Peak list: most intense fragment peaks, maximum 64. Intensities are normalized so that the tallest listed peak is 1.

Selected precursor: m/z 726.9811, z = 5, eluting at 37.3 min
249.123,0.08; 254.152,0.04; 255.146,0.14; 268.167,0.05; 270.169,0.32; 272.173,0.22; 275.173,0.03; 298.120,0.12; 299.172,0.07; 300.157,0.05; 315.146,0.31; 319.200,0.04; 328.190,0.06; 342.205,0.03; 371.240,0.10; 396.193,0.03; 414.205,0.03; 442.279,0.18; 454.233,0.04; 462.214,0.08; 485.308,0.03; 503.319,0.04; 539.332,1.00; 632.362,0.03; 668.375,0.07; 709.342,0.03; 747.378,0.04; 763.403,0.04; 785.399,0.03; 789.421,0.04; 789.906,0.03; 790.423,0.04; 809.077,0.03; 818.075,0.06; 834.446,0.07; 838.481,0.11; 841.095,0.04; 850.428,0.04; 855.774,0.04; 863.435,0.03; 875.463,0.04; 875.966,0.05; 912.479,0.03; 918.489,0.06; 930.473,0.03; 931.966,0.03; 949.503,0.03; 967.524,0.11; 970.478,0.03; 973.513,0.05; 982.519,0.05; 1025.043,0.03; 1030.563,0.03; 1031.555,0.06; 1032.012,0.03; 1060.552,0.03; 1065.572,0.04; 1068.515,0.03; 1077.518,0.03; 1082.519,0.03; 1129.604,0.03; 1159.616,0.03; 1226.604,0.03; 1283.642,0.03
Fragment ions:
- 255.146: y2-NH3
- 268.167: PAV internal
- 270.169: y5++
- 272.173: y2
- 299.172: AIN internal
- 300.157: DAI internal
- 328.190: b3
- 342.205: LVE internal
- 371.240: y3
- 442.279: y4
- 539.332: y5
- 668.375: y6
- 818.075: b21+++
- 838.481: y8
- 855.774: b22+++
- 967.524: y9
- 1068.515: b18-H2O++
- 1077.518: b18++
- 1226.604: b21++
Peptide candidates:
1. VLDPLM[+15.9949]HQLRNDEFKDDAINALVELGEPAVPR [90%]
Modified residues: oxidation on M6
Calculated monoisotopic mass: 3629.8512 Da
Intensity explained: 56%
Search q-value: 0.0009
Protein: HEAT repeat domain-containing protein (NITMOv2_1179, A0A0K2G9J4)
Position in protein: 146-177
Organism: Nitrospira moscoviensis
Observed mass: 3629.869 Da
Likely also present: AASLEAQLAGLQGISGEKETLAMELAATK/4 at m/z 726.14, with y3 319.200, y5 503.319, y6 632.362, y7 763.403, y8 834.446, b10 912.479

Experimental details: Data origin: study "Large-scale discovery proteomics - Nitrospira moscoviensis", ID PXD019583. Organism(s): Nitrospira moscoviensis. Sample details: strain: M-1; genome: NZ_CP011801.1; material: cells; medium: NOB mineral salts medium with nitrite; setting: membrane bioreactor, steady state; extract: membrane protein fraction (DDM solubilised). Protease used: trypsin. The peptides were measured on Q Exactive.